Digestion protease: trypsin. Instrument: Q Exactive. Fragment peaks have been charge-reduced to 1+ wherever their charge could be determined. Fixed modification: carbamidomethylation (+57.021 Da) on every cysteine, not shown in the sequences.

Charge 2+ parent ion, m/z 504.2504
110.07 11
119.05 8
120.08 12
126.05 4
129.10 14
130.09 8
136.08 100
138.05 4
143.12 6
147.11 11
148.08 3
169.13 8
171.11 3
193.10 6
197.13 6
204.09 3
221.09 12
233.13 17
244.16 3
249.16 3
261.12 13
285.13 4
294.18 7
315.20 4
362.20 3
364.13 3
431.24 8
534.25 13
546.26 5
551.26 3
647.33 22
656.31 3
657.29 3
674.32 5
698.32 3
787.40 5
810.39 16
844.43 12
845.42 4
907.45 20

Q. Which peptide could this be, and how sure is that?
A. YGLQDHFK
Est. probability: 99%

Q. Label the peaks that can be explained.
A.
- immonium H, 110.07
- immonium F, 120.08
- y1-H2O, 129.10
- y1-NH3, 130.09
- immonium Y, 136.08
- internal GL-CO, 143.12
- y1, 147.11
- internal GL, 171.11
- a2, 193.10
- b2, 221.09
- internal HF, 285.13
- y2, 294.18
- y3, 431.24
- y4, 546.26
- y5-H2O, 656.31
- y5-NH3, 657.29
- y5, 674.32
- y6, 787.40
- y7, 844.43

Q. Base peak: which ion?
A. That's immonium Y at m/z 136.08, in other words the immonium ion of tyrosine.

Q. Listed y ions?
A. y1, y2, y3, y4, y5, y6 and y7.

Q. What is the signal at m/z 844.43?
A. The ion y7 gives the peak at m/z 844.43; it corresponds to the last 7 residues (GLQDHFK), charge 1+.

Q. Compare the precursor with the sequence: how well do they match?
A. Error -1.0 ppm vs. calculated m/z 504.2509.